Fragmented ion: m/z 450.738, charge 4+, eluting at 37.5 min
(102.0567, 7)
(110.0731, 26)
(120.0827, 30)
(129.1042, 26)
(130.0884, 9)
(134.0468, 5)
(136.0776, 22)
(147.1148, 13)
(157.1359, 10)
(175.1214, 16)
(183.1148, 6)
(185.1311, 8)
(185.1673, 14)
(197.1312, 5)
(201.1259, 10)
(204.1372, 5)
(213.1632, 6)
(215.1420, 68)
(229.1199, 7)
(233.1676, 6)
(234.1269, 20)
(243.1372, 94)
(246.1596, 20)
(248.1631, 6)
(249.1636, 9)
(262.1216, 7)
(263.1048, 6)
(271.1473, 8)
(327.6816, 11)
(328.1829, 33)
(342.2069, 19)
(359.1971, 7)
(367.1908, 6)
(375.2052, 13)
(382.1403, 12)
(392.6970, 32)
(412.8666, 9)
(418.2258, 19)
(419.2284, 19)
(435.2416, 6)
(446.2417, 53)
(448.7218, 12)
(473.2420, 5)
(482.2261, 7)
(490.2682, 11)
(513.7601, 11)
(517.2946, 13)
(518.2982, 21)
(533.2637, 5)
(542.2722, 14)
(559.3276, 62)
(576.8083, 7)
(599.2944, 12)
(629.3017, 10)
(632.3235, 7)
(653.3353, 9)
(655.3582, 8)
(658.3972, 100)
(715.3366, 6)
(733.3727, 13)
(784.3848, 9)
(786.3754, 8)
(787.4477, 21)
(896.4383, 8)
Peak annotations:
| m/z | ion |
|---|---|
| 102.06 | imm(E) |
| 110.07 | imm(H) |
| 120.08 | imm(F) |
| 129.10 | y1-H2O |
| 130.09 | y1-NH3 |
| 147.11 | y1 |
| 201.13 | a2 |
| 229.12 | b2 |
| 248.16 | y2 |
| 392.70 | b6++ |
| 473.24 | y4-NH3 |
| 490.27 | y4 |
| 513.76 | b8++ |
| 533.26 | b9-H2O++ |
| 542.27 | b9++ |
| 599.29 | b10++ |
| 784.38 | b6 |
Best hit: IDRFHDLEGNLNQTK (very strong)
Mods: none
Theoretical neutral mass: 1798.8962 Da
Cleavages seen: 8 of 14
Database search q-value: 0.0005
From protein: Multidrug ABC transporter ATP-binding protein (CKN69_10305, A0A7Z8CXA4)
Position in protein: 287-301
Protein's organism: Carnobacterium divergens
Probably mixed in: LEVIAEAR [z=2] - y1 175.12, b2 243.14, y2 246.16, b3 342.21, y3 375.21, y4 446.24, y5 559.33, y6 658.40

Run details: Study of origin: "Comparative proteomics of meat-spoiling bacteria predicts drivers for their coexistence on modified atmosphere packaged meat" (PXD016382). The sample: material: bacterial cells; medium: meat simulation medium; time: exponential growth phase. Protease used: trypsin. MS instrument: Q Exactive HF-X | fragmentation: HCD.